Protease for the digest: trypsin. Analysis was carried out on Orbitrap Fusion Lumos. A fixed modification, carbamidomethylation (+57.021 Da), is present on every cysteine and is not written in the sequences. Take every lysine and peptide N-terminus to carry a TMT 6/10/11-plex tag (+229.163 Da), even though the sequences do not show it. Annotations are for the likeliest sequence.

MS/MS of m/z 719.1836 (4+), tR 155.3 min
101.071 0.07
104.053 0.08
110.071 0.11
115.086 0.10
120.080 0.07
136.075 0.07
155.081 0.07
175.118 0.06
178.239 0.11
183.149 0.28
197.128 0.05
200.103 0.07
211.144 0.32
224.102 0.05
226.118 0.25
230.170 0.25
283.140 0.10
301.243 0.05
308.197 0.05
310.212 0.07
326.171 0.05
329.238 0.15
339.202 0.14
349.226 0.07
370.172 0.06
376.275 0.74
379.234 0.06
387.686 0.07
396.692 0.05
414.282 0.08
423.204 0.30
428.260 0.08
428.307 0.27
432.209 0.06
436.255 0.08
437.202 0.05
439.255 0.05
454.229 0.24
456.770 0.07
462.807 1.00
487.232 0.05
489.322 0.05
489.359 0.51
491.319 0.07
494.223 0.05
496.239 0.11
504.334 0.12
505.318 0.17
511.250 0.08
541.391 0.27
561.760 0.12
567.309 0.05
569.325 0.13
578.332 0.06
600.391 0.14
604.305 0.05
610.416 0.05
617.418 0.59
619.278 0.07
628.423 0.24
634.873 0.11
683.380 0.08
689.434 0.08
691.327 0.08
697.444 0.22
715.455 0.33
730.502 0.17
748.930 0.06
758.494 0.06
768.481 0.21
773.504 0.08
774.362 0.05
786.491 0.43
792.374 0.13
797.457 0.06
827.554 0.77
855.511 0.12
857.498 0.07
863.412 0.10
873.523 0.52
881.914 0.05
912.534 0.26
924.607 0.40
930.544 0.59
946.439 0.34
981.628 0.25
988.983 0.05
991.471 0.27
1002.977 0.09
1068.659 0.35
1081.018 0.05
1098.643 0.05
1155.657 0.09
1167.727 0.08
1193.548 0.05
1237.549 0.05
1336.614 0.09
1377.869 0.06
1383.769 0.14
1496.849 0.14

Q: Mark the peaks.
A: 101.071 -> Imm-Q, 155.081 -> internal GP, 183.149 -> internal LP-28, 211.144 -> internal LP, 226.118 -> internal PQ, 230.170 -> cleaved tag, 283.140 -> internal GPQ, 301.243 -> a1, 308.197 -> internal PPL, 310.212 -> internal PLV, 326.171 -> internal DLP, 329.238 -> b1, 339.202 -> internal PQL, 370.172 -> internal SGPQ, 376.275 -> y1, 414.282 -> y5^2, 428.307 -> b2, 436.255 -> internal PPLQ, 439.255 -> internal LDLP, 454.229 -> internal PQLD, 462.807 -> y6^2, 489.359 -> y2, 491.319 -> y7^2, 541.391 -> b3, 567.309 -> internal PQLDL, 600.391 -> y3-17, 610.416 -> b4-18, 617.418 -> y3, 628.423 -> b4, 689.434 -> y11^2, 697.444 -> b5-18, 715.455 -> b5, 730.502 -> y4, 758.494 -> a6, 768.481 -> b6-18, 786.491 -> b6, 827.554 -> y5, 855.511 -> b7-18, 873.523 -> b7, 912.534 -> b8-18, 924.607 -> y6, 930.544 -> b8, 981.628 -> y7, 1068.659 -> y8, 1155.657 -> b10, 1167.727 -> y9, 1377.869 -> y11, 1383.769 -> b12, 1496.849 -> b13

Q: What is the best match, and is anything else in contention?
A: VVLSSASGPQLDLPLVSGPPLQLK (prob. 99%)

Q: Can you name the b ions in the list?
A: b1, b2, b3, b4, b5, b6, b7, b8, b10, b12 and b13.

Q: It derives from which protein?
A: Sex hormone-binding globulin (SHBG, A0ABI8A7Z9), residues 278 to 301.

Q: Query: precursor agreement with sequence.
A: m/z calculated: 719.1834. Resulting error: +0.3 ppm.

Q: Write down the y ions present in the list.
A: y1, y2, y3, y4, y5, y6, y7, y8, y9 and y11.